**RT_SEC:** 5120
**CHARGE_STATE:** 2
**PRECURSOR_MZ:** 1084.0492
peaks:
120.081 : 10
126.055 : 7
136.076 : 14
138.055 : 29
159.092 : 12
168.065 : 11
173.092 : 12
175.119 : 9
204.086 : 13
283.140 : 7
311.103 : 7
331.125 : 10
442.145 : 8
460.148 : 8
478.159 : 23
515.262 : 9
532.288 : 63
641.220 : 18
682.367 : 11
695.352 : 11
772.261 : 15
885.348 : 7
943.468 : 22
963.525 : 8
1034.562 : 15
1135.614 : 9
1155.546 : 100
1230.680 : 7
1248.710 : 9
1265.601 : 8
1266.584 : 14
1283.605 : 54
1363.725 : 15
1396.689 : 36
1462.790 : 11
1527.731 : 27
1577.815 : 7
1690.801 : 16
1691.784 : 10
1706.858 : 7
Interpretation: LAVSEVVHQATLDVDEAGATAA
Probability: 90%
Runners-up: n/a
Elemental formula: C92H151N25O35
Error: +1.6 ppm
Explained intensity: 13%
Backbone bonds with an ion: 7 of 21
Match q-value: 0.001
Order not fixed by the main ion series: L1-Q9, L12-D13, A17-A22
Ion assignments: 1363.725 b13, 1034.562 b10, 682.367 b13++, 1462.790 b14, 1135.614 b11, 963.525 b9, 1706.858 b16, 1230.680 b12-H2O, 1577.815 b15

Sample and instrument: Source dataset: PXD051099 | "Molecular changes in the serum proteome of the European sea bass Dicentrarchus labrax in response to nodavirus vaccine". Sample from Dicentrarchus labrax. The sample: material: blood serum. Digestion protease: trypsin. Instrument for these spectra: Orbitrap Exploris 480.